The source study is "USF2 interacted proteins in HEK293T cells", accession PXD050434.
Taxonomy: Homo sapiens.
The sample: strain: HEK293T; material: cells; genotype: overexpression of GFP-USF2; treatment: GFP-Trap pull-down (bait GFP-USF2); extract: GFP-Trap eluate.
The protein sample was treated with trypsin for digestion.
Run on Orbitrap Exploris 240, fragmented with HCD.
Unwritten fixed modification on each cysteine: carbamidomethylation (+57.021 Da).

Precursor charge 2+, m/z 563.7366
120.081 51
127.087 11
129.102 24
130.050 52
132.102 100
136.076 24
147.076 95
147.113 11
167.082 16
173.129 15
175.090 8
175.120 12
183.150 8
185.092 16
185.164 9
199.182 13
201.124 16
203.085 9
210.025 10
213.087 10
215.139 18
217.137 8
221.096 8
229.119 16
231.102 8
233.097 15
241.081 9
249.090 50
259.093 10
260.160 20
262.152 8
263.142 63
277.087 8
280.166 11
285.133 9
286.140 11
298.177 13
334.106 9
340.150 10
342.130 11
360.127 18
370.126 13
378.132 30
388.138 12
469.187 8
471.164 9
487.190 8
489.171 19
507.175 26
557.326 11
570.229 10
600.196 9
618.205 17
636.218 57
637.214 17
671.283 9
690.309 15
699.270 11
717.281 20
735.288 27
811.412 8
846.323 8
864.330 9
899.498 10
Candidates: {"M[Oxidation]TEEEVEML": 0.99}
Formula: C45H75N9O20S2
Calculated mass: 1125.4570 Da
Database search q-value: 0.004
Protein match: Myosin light polypeptide 6 (MYL6, P60660)
Protein positions: 120-128
Protein's organism: Homo sapiens
Measured neutral mass: 1125.459 Da
Order taken from the database: M1-T2
Matched peaks: 132.102 y1; 185.092 b2-CH4SO; 221.096 a2; 249.090 b2; 263.142 y2; 378.132 b3; 507.175 b4; 618.205 b5-H2O; 636.218 b5; 671.283 b6-CH4SO; 717.281 b6-H2O; 735.288 b6; 846.323 b7-H2O; 864.330 b7